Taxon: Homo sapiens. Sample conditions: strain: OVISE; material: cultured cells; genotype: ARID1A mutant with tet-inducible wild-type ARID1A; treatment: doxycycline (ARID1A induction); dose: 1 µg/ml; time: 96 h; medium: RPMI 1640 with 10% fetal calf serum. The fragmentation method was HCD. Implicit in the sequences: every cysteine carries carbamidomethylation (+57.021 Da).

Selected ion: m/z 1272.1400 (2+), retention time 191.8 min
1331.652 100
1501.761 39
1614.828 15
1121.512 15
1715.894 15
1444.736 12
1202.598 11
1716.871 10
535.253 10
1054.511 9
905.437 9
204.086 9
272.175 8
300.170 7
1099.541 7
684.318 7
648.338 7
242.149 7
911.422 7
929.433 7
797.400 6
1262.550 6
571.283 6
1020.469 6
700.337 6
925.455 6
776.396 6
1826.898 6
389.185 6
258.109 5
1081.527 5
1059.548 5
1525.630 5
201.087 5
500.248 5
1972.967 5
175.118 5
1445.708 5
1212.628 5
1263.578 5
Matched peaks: y4 (535.253); y5 (648.338); y6 (776.396); y7 (905.437); y8 (1020.469); y9 (1121.512); y11 (1331.652); y12 (1444.736); y13 (1501.761); y14 (1614.828); y15 (1715.894); y17 (1972.967); b2 (300.170); b4 (500.248); b5 (571.283); b6 (700.337); b8 (929.433); b10 (1099.541); b11 (1212.628); y3-H2O (389.185); y16-NH3 (1826.898); b8-H2O (911.422); b10-H2O (1081.527); a2 (272.175); int AE (201.087); int QI (242.149); int EQ (258.109); int PITDEQ (684.318)
ID: WLAEAEQTLGLPITDEQIQEMK
Assignment confidence: 0.99
Runners-up: none
Formula: C112H179N27O38S
Calculated mass: 2542.2625 Da
Precursor error: +1.2 ppm
Explained intensity: 80%
Bonds covered: 15 of 21
Organism: Homo sapiens